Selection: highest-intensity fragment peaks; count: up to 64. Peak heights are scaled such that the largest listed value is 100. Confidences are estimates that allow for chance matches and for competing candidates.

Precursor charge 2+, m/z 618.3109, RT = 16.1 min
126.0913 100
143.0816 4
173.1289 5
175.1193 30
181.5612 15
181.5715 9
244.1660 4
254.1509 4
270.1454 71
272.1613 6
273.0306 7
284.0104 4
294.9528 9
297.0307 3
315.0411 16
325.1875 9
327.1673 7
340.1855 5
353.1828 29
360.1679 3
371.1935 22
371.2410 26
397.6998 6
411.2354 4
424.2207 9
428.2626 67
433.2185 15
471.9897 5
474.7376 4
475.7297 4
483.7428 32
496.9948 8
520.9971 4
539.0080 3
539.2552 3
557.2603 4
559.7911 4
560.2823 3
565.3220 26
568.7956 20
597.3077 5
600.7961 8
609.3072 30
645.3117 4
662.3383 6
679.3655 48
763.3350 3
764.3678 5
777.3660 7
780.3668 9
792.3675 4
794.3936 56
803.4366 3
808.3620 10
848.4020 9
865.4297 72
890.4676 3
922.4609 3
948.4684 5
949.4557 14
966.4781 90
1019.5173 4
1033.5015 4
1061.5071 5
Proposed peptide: [+42.0106]-GK[+42.0106]TADNHGPVR
Assignment confidence: 99%
Modified residues: acetylation on the N-terminus and acetylation on K2
Chemical formula: C51H82N18O18
Error: +1.5 ppm
Matched intensity: 84%
Bond coverage: 9 of 10
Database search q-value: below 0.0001
Source protein: Diphosphoinositol polyphosphate phosphohydrolase DDP1 (DDP1, Q99321)
Residues: 2-12
Species: Saccharomyces cerevisiae
Residues the ladder does not order: P9-V10
Fragment annotation: 126.0913 is immonium K(ac)-NH3 | 175.1193 is y1 | 244.1660 is internal K[+42.0106]T-CO | 254.1509 is internal GPV | 270.1454 is b2 | 272.1613 is internal K[+42.0106]T | 340.1855 is y6²⁺ | 353.1828 is b3-H2O | 371.1935 is b3 | 371.2410 is y3 | 397.6998 is y7²⁺ | 411.2354 is y4-NH3 | 424.2207 is b4-H2O | 428.2626 is y4 | 433.2185 is y8²⁺ | 474.7376 is y9-H2O²⁺ | 483.7428 is y9²⁺ | 557.2603 is b5 | 559.7911 is y10-H2O²⁺ | 560.2823 is y10-NH3²⁺ | 565.3220 is y5 | 568.7956 is y10²⁺ | 609.3072 is precursor-H2O²⁺ | 662.3383 is y6-NH3 | 679.3655 is y6 | 777.3660 is y7-NH3 | 780.3668 is a7 | 794.3936 is y7 | 808.3620 is b7 | 848.4020 is y8-NH3 | 865.4297 is y8 | 948.4684 is y9-H2O | 949.4557 is y9-NH3 | 966.4781 is y9 | 1061.5071 is b10

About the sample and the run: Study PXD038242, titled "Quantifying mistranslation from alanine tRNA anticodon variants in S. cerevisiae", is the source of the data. The sample was obtained from Saccharomyces cerevisiae. Recorded for this sample: material: cells; medium: medium lacking leucine and uracil. Proteolysis was carried out with trypsin. Acquired on Orbitrap Eclipse with HCD.